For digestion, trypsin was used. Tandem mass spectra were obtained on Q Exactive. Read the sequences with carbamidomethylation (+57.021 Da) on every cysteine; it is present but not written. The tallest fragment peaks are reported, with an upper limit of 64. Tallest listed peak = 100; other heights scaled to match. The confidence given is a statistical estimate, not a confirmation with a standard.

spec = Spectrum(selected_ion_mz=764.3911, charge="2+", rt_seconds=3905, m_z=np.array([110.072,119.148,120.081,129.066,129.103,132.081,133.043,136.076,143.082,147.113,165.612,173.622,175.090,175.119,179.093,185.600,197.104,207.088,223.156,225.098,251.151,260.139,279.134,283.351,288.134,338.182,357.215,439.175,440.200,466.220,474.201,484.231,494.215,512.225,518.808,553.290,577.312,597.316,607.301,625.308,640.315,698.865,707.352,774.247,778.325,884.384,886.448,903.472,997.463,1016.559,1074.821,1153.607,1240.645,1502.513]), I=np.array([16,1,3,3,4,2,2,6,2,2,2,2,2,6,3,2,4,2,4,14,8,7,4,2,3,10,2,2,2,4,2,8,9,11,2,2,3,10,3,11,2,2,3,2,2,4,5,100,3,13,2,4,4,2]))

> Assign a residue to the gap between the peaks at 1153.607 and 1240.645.
A residue mass of 87.032, that of serine (S), matches the observed gap of 87.038.

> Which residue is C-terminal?
R, arginine.

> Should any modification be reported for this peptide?
No modification to report.

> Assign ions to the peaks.
y1+ +R = 175.12, y6+ = 707.35, y8+ +PV = 903.47, y9+ +L = 1016.56, y10+ +H = 1153.61, y10++ = 577.31, y11+ +S = 1240.65, b2+ +TW = 288.13, b4+ +SH = 512.23, b5+ +L = 625.31, y8-NH3+ = 886.45, b4-H2O+ = 494.22, b5-H2O+ = 607.30, a2+ = 260.14, a4+ = 484.23, a5+ = 597.32, int(SH-CO) = 197.10, int(SH-H2O) = 207.09, int(HL-CO) = 223.16, int(SH) = 225.10, int(HL) = 251.15, int(SHL) = 338.18, immonium H = 110.07, immonium C(cam) = 133.04

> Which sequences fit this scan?
TWSHLPVCTSALR
Confidence in the match: 99%

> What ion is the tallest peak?
mz=903.472; ion=y8+; description=the last 8 residues (PVCTSALR), charge 1+